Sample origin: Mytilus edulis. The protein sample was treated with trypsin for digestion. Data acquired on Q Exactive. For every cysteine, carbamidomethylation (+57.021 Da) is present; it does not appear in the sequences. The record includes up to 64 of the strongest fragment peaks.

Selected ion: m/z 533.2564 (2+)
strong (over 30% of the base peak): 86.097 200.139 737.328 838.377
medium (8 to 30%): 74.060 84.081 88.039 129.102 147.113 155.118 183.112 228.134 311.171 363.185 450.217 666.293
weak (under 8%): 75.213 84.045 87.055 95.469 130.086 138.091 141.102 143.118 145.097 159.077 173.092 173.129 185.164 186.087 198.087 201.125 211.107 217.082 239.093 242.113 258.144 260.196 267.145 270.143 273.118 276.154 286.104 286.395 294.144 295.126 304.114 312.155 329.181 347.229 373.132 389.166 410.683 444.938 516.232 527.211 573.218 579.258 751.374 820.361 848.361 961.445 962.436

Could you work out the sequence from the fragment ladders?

The 2+ precursor ion, m/z 533.2564, has neutral mass 1064.498 Da.

Reading from the C-terminal end, the y series starts at water plus a proton (19.018):
y1 147.113: +128.095 = K
y2 276.154: +129.041 = E
y3 363.185: +87.031 = S
y4 450.217: +87.032 = S
y5 579.258: +129.041 = E
y6 666.293: +87.035 = S
y7 737.328: +71.035 = A
y8 838.377: +101.049 = T
Difference between MH+ and the last y ion: 227.13 = tentatively A + R, or L/I + N, or Q + V, order unknown

b ladder as read from the N-terminus, with a proton (1.007) as the base:
b2 228.134: +227.127 = tentatively A + R, or L/I + N, or Q + V, order unknown
b3 329.181: +101.047 = T

These steps get as far as (227.127 Da)TASESSEK, leaving the gaps open.

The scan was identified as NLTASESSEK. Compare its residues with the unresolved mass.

227.127: NL, 227.127 by calculation
Its calculated mass is 1064.499 Da, and the precursor gives 1064.498.

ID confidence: almost certain
Peak labels:
a2: 200.139
y8: 838.377
imm. L/I: 86.097
y7: 737.328
y6: 666.293
b2: 228.134
y4: 450.217
y1-H2O: 129.102
y1: 147.113
y3: 363.185
imm. K-NH3: 84.081
imm. T: 74.060
b3-H2O: 311.171
int SE: 217.082
y5: 579.258
y2-H2O: 258.144
y1-NH3: 130.086
b2-NH3: 211.107
y8-H2O: 820.361
b3: 329.181
a1: 87.055
int SES-H2O: 286.104
int SES: 304.114
int TA: 173.092
int AS: 159.077
y2: 276.154
b3-NH3: 312.155
y8-H2O++: 410.683
int TA-CO: 145.097
imm. E-H2O: 84.045
int TASE: 389.166